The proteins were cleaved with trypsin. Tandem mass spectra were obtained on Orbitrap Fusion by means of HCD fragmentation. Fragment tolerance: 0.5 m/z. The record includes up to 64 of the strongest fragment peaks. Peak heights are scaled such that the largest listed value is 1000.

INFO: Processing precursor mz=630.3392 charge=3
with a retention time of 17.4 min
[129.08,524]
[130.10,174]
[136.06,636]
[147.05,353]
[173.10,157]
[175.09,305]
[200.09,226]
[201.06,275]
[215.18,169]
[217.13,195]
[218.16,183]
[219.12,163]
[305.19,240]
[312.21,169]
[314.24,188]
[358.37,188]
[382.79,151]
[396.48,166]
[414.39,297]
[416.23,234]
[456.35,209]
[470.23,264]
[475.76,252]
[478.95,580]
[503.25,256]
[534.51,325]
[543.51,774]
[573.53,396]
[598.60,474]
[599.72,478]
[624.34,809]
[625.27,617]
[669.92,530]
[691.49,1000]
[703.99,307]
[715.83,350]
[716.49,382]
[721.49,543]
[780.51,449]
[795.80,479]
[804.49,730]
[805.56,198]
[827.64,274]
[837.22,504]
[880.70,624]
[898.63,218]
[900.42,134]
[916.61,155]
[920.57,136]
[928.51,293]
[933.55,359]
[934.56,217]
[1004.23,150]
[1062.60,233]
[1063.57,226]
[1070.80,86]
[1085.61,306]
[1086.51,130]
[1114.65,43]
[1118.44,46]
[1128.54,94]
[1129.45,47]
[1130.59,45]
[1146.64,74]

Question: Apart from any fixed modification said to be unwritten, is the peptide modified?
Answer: None to report.

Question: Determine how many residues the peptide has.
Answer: 17 amino acid residues.

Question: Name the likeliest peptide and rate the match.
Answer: KRLAETQEEISAEVSAK
Reliability: confident

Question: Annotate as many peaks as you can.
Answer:
147.05 → y1
218.16 → y2
305.19 → y3
691.49 → y7
804.49 → y8
933.55 → y9
1062.60 → y10
414.39 → b7^2
478.95 → b8^2
1085.61 → b9
543.51 → b9^2
599.72 → b10^2
129.08 → y1-H2O
534.51 → b9-H2O^2
669.92 → b12-H2O^2
827.64 → b15-H2O^2 or b7
624.34 → parent-H2O^3
805.56 → y8+i
934.56 → y9+i
1086.51 → b9+i

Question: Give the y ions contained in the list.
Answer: y1, y2, y3, y7, y8, y9 and y10.